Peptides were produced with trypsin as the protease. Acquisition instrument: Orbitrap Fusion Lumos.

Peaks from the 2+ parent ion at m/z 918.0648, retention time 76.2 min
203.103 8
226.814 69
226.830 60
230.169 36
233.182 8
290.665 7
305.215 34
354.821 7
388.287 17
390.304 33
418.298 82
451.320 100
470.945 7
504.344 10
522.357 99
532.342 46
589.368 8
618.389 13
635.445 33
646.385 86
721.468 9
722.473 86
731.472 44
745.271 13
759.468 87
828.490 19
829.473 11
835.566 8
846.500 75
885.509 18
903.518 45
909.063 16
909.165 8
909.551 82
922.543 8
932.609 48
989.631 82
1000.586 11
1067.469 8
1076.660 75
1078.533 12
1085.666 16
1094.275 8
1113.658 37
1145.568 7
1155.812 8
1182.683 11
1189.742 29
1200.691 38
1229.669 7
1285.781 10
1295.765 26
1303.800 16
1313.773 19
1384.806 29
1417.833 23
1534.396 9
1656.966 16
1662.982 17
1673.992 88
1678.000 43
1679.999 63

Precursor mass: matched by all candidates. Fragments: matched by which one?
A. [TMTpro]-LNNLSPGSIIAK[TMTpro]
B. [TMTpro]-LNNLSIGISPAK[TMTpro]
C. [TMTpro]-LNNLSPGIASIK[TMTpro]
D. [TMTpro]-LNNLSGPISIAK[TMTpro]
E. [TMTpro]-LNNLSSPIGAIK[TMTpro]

Answer: D

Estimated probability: 99%
Labelled peaks: 305.215 -> intact tag, 390.304 -> a1, 418.298 -> b1, 451.320 -> y1, 504.344 -> a2, 522.357 -> y2, 532.342 -> b2, 618.389 -> a3, 635.445 -> y3, 646.385 -> b3, 722.473 -> y4, 731.472 -> a4, 759.468 -> b4, 828.490 -> b5-H2O, 829.473 -> b5-NH3, 846.500 -> b5, 885.509 -> b6-H2O, 903.518 -> b6, 909.063 -> precursor-H2O^2, 909.551 -> precursor-NH3^2, 932.609 -> y6, 989.631 -> y7, 1076.660 -> y8, 1085.666 -> a8, 1113.658 -> b8, 1182.683 -> b9-H2O, 1189.742 -> y9, 1200.691 -> b9, 1285.781 -> y10-H2O, 1295.765 -> b10-H2O, 1303.800 -> y10, 1313.773 -> b10, 1384.806 -> b11, 1417.833 -> y11